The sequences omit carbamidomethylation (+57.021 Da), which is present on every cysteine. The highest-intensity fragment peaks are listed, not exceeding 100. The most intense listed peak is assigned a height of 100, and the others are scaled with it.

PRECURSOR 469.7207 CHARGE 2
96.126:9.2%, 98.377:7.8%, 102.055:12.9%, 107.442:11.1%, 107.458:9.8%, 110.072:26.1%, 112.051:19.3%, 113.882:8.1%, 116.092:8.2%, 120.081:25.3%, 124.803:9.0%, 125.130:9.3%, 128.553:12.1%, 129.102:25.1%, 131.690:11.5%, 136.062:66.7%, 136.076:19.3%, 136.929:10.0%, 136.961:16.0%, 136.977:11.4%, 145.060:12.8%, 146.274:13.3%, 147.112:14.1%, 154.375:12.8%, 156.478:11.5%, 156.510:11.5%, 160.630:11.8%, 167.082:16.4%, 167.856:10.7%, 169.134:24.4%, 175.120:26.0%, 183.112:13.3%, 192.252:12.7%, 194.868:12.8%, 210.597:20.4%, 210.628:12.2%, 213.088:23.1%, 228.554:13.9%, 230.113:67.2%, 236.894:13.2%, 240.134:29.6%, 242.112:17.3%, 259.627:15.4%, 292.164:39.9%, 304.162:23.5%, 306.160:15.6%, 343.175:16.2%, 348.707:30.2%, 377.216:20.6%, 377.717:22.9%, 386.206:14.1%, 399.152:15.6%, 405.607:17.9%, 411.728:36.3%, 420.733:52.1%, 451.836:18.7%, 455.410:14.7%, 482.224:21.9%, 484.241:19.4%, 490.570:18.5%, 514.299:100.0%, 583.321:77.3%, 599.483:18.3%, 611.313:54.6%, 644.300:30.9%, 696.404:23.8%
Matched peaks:
175.12,y1 +R
304.16,y2 +E
514.30,y4 +PI
145.06,b2 +SG
583.32,y5-H3PO4
292.16,y5-H3PO4++
696.40,y6-H3PO4
348.71,y6-H3PO4++
377.22,y7-H3PO4++
240.13,b3-H2O
420.73,prec-H3PO4++
102.06,imm(E)
Candidate: SGLS[Phospho]PIER
P(correct): 0.99
Chemical formula: C36H64N11O16P | Calculated monoisotopic mass: 937.4270 Da | Matched intensity: 31% | Bond coverage: 4 of 7 | Residues whose order the peaks leave open: S1-G2, L3-S4, P5-I6

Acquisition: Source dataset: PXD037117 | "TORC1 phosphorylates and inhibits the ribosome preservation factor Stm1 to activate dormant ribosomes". The study's record names Saccharomyces cerevisiae and Homo sapiens. MS/MS acquired on Orbitrap Fusion Lumos.